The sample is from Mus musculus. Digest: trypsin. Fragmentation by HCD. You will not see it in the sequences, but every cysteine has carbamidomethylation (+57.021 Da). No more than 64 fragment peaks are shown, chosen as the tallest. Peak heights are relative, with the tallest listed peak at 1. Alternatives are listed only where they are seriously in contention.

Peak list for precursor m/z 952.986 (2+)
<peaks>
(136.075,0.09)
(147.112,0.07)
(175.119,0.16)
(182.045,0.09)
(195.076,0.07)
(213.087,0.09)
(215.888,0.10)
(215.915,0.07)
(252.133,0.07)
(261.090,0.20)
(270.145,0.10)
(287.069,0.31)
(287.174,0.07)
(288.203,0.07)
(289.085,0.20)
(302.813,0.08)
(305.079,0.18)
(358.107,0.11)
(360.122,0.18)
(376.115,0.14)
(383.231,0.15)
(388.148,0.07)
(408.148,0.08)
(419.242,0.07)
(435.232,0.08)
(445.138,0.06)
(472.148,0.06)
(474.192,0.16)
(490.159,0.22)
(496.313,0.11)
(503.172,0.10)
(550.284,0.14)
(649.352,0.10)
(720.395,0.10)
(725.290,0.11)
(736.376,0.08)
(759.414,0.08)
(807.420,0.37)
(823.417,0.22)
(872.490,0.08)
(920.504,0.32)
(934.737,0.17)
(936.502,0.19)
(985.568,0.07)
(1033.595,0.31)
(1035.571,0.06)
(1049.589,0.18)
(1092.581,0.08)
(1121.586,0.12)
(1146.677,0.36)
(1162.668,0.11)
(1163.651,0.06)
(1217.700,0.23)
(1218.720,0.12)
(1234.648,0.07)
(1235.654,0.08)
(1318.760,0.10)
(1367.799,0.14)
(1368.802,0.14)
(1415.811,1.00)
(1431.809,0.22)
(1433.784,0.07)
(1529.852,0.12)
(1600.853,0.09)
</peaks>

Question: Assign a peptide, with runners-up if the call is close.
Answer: [+42.0106]-DM[+15.9949]ANPTALLLSAVMMLR
Estimated confidence: 85%
Competing matches: something else - 15%

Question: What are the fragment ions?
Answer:
| m/z | ion |
|---|---|
| 1415.811 | y13 |
| 807.420 | y7 |
| 1146.677 | y10 |
| 920.504 | y8 |
| 1033.595 | y9 |
| 287.069 | b2-18 |
| 1217.700 | y11 |
| 490.159 | b4 |
| 305.079 | b2 |
| 175.119 | y1 |
| 383.231 | internal PTAL |
| 376.115 | b3 |
| 550.284 | y4 |
| 1121.586 | b11-64 |
| 1529.852 | y14 |
| 496.313 | internal PTALL |
| 358.107 | b3-18 |
| 720.395 | y6 |
| 270.145 | internal PTA |
| 1318.760 | y12 |
| 649.352 | y5 |
| 252.133 | internal PTA-18 |
| 288.203 | y2 |
| 419.242 | y3 |
| 472.148 | b4-18 |

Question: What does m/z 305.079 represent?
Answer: Assignment for m/z 305.079: b2, i.e. the first 2 residues (DM), charge 1+.

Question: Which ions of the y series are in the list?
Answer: y1, y2, y3, y4, y5, y6, y7, y8, y9, y10, y11, y12, y13 and y14.